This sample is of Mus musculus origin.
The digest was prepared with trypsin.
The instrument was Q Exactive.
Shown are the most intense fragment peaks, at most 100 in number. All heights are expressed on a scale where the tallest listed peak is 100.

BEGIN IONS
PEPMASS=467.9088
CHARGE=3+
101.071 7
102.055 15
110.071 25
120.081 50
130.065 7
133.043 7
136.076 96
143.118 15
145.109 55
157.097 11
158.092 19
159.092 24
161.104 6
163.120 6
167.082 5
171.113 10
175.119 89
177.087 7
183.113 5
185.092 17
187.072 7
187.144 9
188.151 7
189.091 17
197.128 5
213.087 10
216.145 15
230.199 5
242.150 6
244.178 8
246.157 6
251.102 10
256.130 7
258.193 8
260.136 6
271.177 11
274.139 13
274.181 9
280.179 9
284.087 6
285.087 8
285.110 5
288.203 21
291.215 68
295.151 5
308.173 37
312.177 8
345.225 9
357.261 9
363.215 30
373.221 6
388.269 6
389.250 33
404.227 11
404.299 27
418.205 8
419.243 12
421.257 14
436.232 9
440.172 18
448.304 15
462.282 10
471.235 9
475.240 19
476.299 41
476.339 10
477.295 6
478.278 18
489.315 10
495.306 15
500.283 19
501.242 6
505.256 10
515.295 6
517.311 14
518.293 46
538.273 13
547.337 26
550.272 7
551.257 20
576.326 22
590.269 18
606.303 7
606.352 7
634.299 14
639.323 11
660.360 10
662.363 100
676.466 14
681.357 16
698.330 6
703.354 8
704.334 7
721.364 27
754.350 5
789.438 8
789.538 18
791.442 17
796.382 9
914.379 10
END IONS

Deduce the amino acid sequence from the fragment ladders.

The 3+ precursor ion, m/z 467.9088, has neutral mass 1400.705 Da.

Series: y; read from: C-terminus; start: water plus a proton (19.018):
y1 175.119: +156.101 = R
y2 288.203: +113.084 = L/I
y3 389.250: +101.047 = T
y4 518.293: +129.043 = E
y5 681.357: +163.064 = Y
y6 796.382: +115.025 = D
Beyond the last y ion, up to the whole peptide (MH+): 605.33 = unidentified residues

Take a proton (1.007) as the start and read the b series from the N-terminus:
b1 308.173: +307.166 = Y with the terminal +144.10
b2 421.257: +113.084 = L/I
b3 478.278: +57.021 = G
b5 721.364: +243.086 = a gap that may be D + Q, or E + N, or G + W (this step gives no order)

From b 478.278, y 796.382 and the neutral mass: 128.06 = Q

Spectrum assigned to (itraq4)-YLGQDYETLR (calc. 1400.706 Da). Caveat: nothing in these steps tells L from I.

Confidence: 0.99
Ion assignments: immonium Y 136.076, y1 175.119, intact tag 145.109, y4 518.293, b1 308.173, y3 389.250, b5 721.364, y2 288.203, y4-H2O 500.283, y1-NH3 158.092, b3 478.278, y5 681.357, immonium E 102.055, b2 421.257, y2-NH3 271.177, a1 280.179, y6 796.382, b5-H2O 703.354, b5-NH3 704.334, immonium Q 101.071